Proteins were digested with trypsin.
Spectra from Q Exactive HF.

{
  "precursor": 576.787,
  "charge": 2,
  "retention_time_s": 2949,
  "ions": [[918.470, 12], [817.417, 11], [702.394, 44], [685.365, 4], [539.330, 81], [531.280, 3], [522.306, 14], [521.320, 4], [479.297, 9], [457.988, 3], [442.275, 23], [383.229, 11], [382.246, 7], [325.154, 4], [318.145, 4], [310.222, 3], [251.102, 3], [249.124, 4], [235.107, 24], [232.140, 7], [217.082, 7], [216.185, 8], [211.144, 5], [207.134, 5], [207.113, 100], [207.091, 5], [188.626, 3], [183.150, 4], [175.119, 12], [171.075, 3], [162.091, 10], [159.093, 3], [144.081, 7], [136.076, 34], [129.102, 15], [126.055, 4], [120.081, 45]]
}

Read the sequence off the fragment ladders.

The neutral mass of the precursor (m/z 576.787, 2+) is 1151.559 Da.

From the C-terminus, the y series, with water plus one proton (19.018) as its origin:
y1 175.119: +156.101 = R
y2 232.140: +57.021 = G
y4 442.275: +210.135 = possibly L/I + P
y5 539.330: +97.055 = P
y6 702.394: +163.064 = Y
y7 817.417: +115.023 = D
y8 918.470: +101.053 = T
Spacing between the final y ion and MH+: 234.10 = possibly A + Y, or F + S, or H + P

Reading, N- to C-terminus: <234.10>TDYP<210.135>GR (unresolved stretches are given as masses).

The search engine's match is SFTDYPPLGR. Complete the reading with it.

- SF: calculated 234.100, observed 234.10
- PL: calculated 210.137, observed 210.135
Whole peptide: calculated 1151.561 Da, measured 1151.559.

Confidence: 0.99
Labelled peaks: 120.081: immonium F; 136.076: immonium Y; 175.119: y1; 183.150: internal PL-CO; 207.113: a2; 211.144: internal PL; 217.082: internal TD; 232.140: y2; 235.107: b2; 249.124: internal FT; 318.145: b3-H2O; 442.275: y4; 522.306: y5-NH3; 539.330: y5; 685.365: y6-NH3; 702.394: y6; 817.417: y7; 918.470: y8